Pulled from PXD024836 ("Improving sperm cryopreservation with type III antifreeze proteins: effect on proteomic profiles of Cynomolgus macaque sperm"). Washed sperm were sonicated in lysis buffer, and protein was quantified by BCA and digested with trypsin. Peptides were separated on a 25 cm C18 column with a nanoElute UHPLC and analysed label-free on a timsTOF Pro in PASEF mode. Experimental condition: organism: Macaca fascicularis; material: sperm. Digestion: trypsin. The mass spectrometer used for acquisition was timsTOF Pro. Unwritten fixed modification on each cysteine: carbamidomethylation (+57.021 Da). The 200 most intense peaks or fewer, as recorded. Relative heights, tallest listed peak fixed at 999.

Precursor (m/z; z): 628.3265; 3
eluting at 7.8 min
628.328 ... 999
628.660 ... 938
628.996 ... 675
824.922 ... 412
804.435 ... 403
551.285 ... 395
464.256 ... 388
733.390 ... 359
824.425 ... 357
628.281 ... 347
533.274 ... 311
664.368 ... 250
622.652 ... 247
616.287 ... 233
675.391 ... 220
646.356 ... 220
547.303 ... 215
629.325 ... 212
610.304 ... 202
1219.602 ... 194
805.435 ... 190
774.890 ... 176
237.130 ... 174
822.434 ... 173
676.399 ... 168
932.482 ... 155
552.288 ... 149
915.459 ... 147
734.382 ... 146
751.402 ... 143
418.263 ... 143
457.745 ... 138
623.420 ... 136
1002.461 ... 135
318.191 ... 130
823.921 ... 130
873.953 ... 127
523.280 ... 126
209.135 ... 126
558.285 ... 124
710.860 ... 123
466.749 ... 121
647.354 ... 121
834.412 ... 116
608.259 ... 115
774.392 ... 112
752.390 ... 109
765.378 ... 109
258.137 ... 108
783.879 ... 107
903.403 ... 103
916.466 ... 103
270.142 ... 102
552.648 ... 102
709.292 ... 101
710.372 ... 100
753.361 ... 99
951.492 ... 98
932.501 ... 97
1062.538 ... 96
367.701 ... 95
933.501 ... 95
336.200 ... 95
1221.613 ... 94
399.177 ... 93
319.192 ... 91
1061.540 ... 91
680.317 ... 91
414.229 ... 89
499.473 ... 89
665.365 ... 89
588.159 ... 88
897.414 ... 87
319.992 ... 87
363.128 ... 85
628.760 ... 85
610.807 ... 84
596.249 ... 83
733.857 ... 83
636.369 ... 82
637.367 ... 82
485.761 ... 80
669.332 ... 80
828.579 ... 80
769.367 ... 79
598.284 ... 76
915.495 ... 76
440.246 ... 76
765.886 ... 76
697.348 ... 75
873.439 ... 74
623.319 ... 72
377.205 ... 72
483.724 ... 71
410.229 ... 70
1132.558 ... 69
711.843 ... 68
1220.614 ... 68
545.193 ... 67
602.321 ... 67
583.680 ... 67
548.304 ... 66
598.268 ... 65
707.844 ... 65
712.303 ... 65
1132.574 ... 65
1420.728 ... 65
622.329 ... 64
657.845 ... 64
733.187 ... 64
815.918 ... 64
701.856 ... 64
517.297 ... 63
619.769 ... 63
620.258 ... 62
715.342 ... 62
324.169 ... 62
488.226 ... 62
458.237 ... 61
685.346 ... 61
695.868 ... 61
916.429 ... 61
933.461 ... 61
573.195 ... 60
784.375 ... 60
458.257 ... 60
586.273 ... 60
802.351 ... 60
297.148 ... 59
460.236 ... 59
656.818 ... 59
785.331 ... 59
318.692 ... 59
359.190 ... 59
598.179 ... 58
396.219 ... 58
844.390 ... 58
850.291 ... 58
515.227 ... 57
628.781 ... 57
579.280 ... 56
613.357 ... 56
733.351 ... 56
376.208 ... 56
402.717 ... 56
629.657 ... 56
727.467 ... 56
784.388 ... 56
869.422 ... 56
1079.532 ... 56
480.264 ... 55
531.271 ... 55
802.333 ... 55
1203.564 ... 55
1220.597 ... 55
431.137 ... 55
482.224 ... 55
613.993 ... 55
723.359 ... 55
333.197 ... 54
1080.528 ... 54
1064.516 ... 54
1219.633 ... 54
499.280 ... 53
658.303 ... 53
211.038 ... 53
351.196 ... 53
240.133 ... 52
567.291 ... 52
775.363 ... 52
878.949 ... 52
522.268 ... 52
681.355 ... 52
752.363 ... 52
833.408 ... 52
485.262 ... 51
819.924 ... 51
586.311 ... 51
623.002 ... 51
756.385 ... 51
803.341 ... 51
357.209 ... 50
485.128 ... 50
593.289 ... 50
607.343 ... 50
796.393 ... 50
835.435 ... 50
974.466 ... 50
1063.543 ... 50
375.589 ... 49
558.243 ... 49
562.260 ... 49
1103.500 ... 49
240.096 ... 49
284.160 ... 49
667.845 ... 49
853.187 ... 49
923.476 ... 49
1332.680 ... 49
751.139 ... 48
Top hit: HVVQSISAEQEKETVAK
Confidence: firm
Elemental formula: C80H135N23O29
Monoisotopic mass: 1881.9796 Da
Precursor mass error: -11.6 ppm
Matched intensity: 58%
Backbone bonds with an ion: 14 of 16
Matched peaks: prec(3+) at 628.33, prec(3+) iso1 at 628.66, prec(3+) iso2 at 629.00, b_15-NH3(2+) at 824.92, y_7 at 804.44, b_5 at 551.29, b_4 at 464.26, b_7-H2O at 733.39, b_15-H2O(2+) at 824.43, b_5-H2O at 533.27, b_6 at 664.37, prec-NH3(3+) at 622.65, y_6 at 675.39, b_6-H2O at 646.36, y_5 at 547.30, prec(3+) iso3 at 629.33, y_11(2+) at 610.30, y_11 at 1219.60, y_7 iso1 at 805.44, b_14-H2O(2+) at 774.89, b_2 at 237.13, b_8 at 822.43, y_6 iso1 at 676.40, b_5 iso1 at 552.29, y_8-NH3 at 915.46, b_7-NH3 at 734.38, b_7 at 751.40, y_4 at 418.26, y_8-H2O(2+) at 457.75, b_3-H2O at 318.19, y_15(2+) at 823.92, a_2 at 209.14, y_10-NH3(2+) at 558.29, y_8(2+) at 466.75, b_6-H2O iso1 at 647.35, y_14(2+) at 774.39, y_14-H2O(2+) at 765.38, b_14(2+) at 783.88, y_8-NH3 iso1 at 916.47, y_13(2+) at 710.37, b_9 at 951.49, y_8 at 932.50, y_9 iso1 at 1062.54, y_8 iso1 at 933.50, b_3 at 336.20, y_11 iso2 at 1221.61, y_9 at 1061.54, int VVQS at 414.23, b_6 iso1 at 665.37, y_11(2+) iso1 at 610.81, b_13(2+) iso1 at 733.86, y_14-H2O(2+) iso1 at 765.89, y_11 iso1 at 1220.61, y_5 iso1 at 548.30, y_10 at 1132.57, prec-H2O(3+) at 622.33, y_12-H2O(2+) at 657.85, y_13-NH3(2+) at 701.86, int EKET at 488.23, y_8-NH3(2+) at 458.24, b_9-H2O at 933.46, b_14(2+) iso1 at 784.38, int KETV at 458.26, int KET at 359.19, b_13(2+) at 733.35, b_7(2+) at 376.21, y_7(2+) at 402.72, b_10 at 1079.53, y_9(2+) at 531.27, y_11 iso1 at 1220.60, b_10 iso1 at 1080.53, b_14-NH3(2+) at 775.36, y_9-H2O(2+) at 522.27, b_15(2+) at 833.41, y_9 iso2 at 1063.54, y_12 at 1332.68